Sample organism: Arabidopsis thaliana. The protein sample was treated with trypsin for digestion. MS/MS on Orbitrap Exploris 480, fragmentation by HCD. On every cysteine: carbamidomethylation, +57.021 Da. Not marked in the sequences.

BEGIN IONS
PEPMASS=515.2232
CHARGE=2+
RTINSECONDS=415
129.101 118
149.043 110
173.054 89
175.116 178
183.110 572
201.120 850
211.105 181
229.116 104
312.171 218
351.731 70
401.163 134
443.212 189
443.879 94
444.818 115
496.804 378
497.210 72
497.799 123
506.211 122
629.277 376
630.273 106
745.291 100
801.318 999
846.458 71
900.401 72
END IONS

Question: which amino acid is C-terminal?
R = arginine.

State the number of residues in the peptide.
9 residues long.

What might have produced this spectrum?
EVGDDAMHR
Conf.: 99%

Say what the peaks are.
y7 801.318, a2 201.120, y5 629.277, y2 312.171, y3 443.212, b2-H2O 211.105, y1 175.116, b4 401.163, parent-H2O 2+ 506.211, b2 229.116, int. GD 173.054, y8 900.401

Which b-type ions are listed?
b2 and b4.

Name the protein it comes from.
3-hydroxyacyl-CoA dehydrogenase family protein (At3g15290, Q9LDF5), residues 63 to 71; the same sequence is also encoded elsewhere (other genes: 1).